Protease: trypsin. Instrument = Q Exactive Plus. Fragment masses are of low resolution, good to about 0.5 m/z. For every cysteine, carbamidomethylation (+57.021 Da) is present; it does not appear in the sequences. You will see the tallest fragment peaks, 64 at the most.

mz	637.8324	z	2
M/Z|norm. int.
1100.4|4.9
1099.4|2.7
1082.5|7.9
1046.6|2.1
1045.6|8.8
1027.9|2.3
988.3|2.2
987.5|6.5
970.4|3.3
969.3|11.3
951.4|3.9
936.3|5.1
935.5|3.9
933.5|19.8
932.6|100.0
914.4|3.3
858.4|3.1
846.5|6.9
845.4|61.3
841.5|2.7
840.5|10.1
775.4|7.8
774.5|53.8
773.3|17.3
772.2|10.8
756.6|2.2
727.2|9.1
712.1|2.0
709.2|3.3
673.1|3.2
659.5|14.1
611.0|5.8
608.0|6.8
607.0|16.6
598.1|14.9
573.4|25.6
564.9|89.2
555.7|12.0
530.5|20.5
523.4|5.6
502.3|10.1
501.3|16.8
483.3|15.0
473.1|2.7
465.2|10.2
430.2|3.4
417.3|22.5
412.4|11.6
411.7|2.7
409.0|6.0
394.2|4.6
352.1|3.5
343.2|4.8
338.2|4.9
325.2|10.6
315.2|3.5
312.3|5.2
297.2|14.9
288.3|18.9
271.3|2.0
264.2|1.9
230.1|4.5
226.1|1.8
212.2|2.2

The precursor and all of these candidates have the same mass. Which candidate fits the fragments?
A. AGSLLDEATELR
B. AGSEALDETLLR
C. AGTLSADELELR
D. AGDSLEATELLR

Choice C, AGTLSADELELR.

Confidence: secure
Matched peaks:
| m/z | ion |
|---|---|
| 212.2 | b3-H2O |
| 230.1 | b3 |
| 271.3 | y2-NH3 |
| 288.3 | y2 |
| 315.2 | a4 |
| 325.2 | b4-H2O |
| 343.2 | b4 |
| 412.4 | b5-H2O |
| 417.3 | y3 |
| 430.2 | b5 |
| 483.3 | b6-H2O |
| 501.3 | b6 |
| 523.4 | y9^2+ |
| 530.5 | y4 |
| 564.9 | y10-H2O^2+ |
| 659.5 | y5 |
| 774.5 | y6 |
| 775.4 | y6 isotope |
| 840.5 | b9-H2O |
| 841.5 | b9-H2O isotope |
| 845.4 | y7 |
| 846.5 | y7 isotope |
| 858.4 | b9 |
| 914.4 | y8-H2O |
| 932.6 | y8 |
| 933.5 | y8 isotope |
| 987.5 | b10 |
| 988.3 | b10 isotope |
| 1045.6 | y9 |
| 1046.6 | y9 isotope |